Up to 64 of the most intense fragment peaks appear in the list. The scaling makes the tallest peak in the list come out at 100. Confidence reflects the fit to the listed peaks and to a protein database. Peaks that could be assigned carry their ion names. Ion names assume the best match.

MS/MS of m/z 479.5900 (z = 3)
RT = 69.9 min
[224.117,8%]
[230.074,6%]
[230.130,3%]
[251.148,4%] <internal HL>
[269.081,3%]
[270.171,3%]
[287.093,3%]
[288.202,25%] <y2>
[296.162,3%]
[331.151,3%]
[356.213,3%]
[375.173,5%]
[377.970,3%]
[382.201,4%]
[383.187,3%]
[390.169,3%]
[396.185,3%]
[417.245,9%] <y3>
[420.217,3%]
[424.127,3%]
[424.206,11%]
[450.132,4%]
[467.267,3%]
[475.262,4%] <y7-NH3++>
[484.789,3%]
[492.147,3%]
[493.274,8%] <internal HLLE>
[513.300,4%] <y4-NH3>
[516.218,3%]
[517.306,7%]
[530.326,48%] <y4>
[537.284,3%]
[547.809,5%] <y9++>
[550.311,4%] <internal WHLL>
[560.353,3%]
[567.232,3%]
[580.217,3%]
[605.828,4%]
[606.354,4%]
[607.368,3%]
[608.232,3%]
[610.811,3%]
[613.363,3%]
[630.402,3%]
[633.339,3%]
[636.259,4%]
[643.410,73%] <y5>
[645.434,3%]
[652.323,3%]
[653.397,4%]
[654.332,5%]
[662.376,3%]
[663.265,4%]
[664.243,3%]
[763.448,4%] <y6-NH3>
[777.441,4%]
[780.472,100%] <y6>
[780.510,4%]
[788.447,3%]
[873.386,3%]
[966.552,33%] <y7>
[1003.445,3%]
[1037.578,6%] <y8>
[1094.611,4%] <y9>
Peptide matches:
- LNDGAWHLLELR: 99%
Modifications: none
Calculated mass: 1435.7572 Da
Precursor error: -6.3 ppm
Bond coverage: 8 of 11
Observed mass: 1435.748 Da

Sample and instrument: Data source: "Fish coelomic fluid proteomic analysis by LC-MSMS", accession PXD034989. Digestion was done with trypsin. The mass spectrometer used for acquisition was timsTOF Pro.